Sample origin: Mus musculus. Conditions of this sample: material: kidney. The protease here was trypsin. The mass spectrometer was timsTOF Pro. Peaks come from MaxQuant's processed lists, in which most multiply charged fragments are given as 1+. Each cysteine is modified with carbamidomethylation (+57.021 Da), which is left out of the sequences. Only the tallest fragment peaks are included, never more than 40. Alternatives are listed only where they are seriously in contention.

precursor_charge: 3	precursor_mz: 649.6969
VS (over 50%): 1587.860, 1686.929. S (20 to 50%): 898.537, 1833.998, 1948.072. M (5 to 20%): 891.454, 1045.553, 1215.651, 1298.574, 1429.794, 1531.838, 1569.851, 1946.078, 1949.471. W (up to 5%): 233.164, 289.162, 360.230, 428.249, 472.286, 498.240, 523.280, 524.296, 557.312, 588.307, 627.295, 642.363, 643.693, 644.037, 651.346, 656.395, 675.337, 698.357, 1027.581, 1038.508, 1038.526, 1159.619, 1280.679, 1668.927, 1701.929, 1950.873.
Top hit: IFVGTK(+86.04)GIPHLVTHDAR 0.85; else none of these 0.15
PTMs: hydroxyisobutyrylation on K6
Mass error: -2.5 ppm
Intensity explained: 60%
Cleavages seen: 9 of 16
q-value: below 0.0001
Source protein: Small ribosomal subunit protein eS4 (Rps4x, P62702)
Taxon: Mus musculus
Fragment matches: 233.164: a2, 360.230: b3, 498.240: y4, 523.280: y9++, 643.693: prec-H2O+++, 698.357: y6, 1045.553: y9, 1215.651: y11, 1429.794: y12, 1587.860: y14, 1668.927: y15-H2O, 1686.929: y15, 1701.929: b15, 1833.998: y16